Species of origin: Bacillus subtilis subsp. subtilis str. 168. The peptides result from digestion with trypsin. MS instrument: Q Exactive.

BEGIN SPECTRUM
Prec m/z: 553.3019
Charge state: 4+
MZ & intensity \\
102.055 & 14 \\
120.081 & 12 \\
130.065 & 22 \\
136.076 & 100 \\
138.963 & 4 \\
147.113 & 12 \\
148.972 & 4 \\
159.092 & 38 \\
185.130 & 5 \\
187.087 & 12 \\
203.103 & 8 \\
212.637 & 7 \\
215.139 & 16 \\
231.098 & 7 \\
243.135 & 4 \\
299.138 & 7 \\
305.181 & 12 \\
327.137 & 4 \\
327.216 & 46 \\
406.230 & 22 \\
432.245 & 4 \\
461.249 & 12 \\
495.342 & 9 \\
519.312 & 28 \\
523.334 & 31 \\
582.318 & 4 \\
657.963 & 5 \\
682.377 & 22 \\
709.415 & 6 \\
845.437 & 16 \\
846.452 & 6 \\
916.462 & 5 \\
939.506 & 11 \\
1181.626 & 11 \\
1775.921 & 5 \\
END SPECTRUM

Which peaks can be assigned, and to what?
147.11 (y1 +K), 305.18 (y3 +SA), 406.23 (y4 +T), 519.31 (y5 +L), 682.38 (y6 +Y), 845.44 (y7 +Y), 327.22 (b3 +RGI), 212.64 (b4++ +P), 523.33 (b5 +V), 709.42 (b6 +W), 939.51 (b8 +TE), 1181.63 (b10 +IE), 846.45 (b14++), 461.25 (b8-H2O++), 582.32 (b10-H2O++), 495.34 (a5), 185.13 (internal-LA), 203.10 (internal-TE-CO), 215.14 (internal-LT), 231.10 (internal-TE), 243.14 (internal-EI), 299.14 (internal-YY-CO), 327.14 (internal-YY), 102.06 (immonium E), 136.08 (immonium Y), 159.09 (immonium W)

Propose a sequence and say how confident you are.
RGIPVWTEIELAYYLTSAK
Match confidence: 99%
Runners-up: nothing close